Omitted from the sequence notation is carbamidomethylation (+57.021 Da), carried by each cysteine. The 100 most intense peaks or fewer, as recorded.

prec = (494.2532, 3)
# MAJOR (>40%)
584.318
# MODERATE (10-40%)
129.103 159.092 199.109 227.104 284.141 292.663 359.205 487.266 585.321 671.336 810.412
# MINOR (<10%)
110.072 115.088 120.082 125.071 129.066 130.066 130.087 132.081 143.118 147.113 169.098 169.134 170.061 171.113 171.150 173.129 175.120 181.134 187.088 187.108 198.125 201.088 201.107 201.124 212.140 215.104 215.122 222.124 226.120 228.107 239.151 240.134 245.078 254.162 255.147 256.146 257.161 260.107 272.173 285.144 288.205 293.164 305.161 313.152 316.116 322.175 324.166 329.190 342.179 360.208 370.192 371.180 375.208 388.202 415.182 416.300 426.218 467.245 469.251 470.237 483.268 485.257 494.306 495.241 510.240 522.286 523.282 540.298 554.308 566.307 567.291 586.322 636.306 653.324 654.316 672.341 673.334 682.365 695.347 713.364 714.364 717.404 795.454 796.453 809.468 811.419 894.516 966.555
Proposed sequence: KQMPWPEPQSPR (confidence 99%)
PTMs: none
Formula: C66H101N19O18S
Monoisotopic mass: 1479.7293 Da
Precursor error: +5.7 ppm
Share of listed intensity explained: 75%
Taxon: Homo sapiens
Order taken from the database: K1-Q2
Assignments: 120.08 b2-H2O++; 159.09 imm(W); 175.12 y1; 198.13 int. PQ-CO; 199.11 int. PE-CO; 226.12 int. PQ; 227.10 int. PE; 228.11 int. PE isotope; 239.15 b2-H2O; 240.13 b2-NH3; 254.16 y2-H2O; 255.15 y2-NH3; 256.15 int. PW-CO; 257.16 b2; 260.11 int. QM; 272.17 y2; 284.14 int. PW; 285.14 int. PW isotope; 292.66 y5++; 293.16 y5++ isotope; 313.15 int. PQS; 342.18 y3-NH3; 359.21 y3; 360.21 y3 isotope; 370.19 b3-H2O; 371.18 b3-NH3; 388.20 b3; 415.18 int. MPW; 467.25 b4-H2O; 469.25 y4-H2O; 470.24 y4-NH3; 485.26 b4; 487.27 y4; 510.24 int. PWPE; 566.31 y5-H2O; 567.29 y5-NH3; 584.32 y5; 585.32 y5 isotope; 586.32 y5 2nd isotope; 636.31 int. PEPQSP; 653.32 b5-H2O; 654.32 b5-NH3; 671.34 b5; 672.34 b5 isotope; 695.35 y6-H2O; 713.36 y6; 714.36 y6 isotope; 810.41 y7; 811.42 y7 isotope

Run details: Species: Homo sapiens. Precursor fragmentation: HCD.